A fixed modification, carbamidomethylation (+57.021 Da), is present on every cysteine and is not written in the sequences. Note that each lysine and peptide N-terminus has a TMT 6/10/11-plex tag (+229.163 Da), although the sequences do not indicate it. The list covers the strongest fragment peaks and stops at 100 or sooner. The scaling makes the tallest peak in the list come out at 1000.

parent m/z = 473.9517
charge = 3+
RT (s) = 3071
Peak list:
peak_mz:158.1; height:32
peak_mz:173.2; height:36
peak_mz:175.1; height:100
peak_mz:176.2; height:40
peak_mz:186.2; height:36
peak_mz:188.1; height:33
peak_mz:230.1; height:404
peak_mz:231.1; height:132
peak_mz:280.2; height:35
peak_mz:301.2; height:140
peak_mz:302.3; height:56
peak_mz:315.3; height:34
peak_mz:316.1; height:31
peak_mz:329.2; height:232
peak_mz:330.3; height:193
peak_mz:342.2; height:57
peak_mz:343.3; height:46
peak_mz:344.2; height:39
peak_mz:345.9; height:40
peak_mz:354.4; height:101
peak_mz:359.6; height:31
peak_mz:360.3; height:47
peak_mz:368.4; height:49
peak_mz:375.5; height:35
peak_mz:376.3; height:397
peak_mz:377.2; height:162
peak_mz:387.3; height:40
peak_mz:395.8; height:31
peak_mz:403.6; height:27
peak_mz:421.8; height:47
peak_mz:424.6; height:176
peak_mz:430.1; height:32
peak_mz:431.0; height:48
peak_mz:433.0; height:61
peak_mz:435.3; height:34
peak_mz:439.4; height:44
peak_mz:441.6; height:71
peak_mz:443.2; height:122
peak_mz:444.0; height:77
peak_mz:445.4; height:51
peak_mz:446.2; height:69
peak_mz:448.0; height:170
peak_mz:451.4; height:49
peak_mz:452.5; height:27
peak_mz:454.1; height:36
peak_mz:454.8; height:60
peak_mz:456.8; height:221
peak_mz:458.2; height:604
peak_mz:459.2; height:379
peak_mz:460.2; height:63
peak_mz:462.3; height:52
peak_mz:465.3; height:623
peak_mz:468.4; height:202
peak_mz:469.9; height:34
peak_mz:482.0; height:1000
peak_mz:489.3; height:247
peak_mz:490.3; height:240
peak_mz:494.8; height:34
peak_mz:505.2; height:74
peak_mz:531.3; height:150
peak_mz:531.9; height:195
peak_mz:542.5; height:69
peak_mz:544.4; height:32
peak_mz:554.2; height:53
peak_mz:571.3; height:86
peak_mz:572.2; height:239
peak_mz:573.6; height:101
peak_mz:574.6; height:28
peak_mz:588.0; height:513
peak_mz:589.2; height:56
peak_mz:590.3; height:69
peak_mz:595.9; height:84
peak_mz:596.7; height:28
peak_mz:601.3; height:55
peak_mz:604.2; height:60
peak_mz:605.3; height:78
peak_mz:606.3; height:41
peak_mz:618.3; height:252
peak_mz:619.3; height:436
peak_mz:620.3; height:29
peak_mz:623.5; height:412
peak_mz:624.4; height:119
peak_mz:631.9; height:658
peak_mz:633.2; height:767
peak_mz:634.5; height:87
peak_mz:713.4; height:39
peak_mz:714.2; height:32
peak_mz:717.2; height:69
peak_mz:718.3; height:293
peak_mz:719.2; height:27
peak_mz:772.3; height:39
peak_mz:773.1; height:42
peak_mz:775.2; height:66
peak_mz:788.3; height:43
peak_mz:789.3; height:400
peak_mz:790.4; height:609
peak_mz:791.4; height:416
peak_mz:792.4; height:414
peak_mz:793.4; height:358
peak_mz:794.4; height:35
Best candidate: KMEDVIAR
Match confidence: 90%
Could also be: none in contention
PTMs: only the fixed ones
Elemental formula: C56[13C]8H112N14[15N]2O17S
Calculated monoisotopic mass: 1418.8321 Da
Precursor mass error: +0.8 ppm
Intensity explained: 24%
Cleavages seen: 6 of 7
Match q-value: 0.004
Protein: Regulator of G-protein signaling 7 (Rgs7, O54829)
Location: 26-33
Organism: Mus musculus
Ion assignments:
175.1  y1
230.1  y4++
424.6  b3++
458.2  y4
482.0  b4++
531.3  b5++
588.0  b6++
623.5  b7++
718.3  b2
719.2  b2 isotope

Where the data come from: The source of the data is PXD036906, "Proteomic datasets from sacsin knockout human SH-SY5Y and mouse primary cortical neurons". Taxon: Mus musculus. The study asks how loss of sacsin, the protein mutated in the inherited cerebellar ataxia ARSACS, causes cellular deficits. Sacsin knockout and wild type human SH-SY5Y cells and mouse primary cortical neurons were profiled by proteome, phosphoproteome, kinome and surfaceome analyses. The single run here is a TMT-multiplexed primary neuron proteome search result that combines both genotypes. The proteins were cleaved with trypsin. Peptide fragmentation: CID. Fragment m/z values are accurate only to about 0.5.